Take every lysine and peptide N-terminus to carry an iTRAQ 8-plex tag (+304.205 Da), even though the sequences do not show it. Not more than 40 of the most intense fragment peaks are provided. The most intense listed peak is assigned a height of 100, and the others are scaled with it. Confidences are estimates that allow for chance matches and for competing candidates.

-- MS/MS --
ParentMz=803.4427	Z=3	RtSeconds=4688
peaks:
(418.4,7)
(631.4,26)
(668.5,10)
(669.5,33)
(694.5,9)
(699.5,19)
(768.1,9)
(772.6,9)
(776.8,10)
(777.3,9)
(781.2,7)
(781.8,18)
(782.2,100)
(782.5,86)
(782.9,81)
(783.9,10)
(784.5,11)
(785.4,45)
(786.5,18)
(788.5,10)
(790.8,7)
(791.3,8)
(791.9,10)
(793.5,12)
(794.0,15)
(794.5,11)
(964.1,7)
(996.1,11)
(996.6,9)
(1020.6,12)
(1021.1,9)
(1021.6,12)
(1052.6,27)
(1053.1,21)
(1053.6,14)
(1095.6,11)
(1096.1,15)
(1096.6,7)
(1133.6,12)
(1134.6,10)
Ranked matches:
1) LAQQM[+15.9949]ENRPSVQAALK (uncertain)
Precursor neutral mass: 2407.306 Da
Interpreted peaks: 418.4 [b1], 694.5 [y10++], 996.1 [y15++], 1020.6 [y7]

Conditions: The sample comes from Rattus norvegicus. Recorded for this sample: strain: Sprague Dawley; material: primary neonatal cardiomyocytes; treatment: anti-Flag immunoprecipitation; medium: DMEM/F12 with 10% fetal bovine serum; mixed conditions: 3 Flag-MEF2A transfected and 3 non-transfected control IPs. Digest: trypsin. These are CID spectra acquired on Orbitrap Fusion. Expect fragment mass errors of up to 0.5 m/z.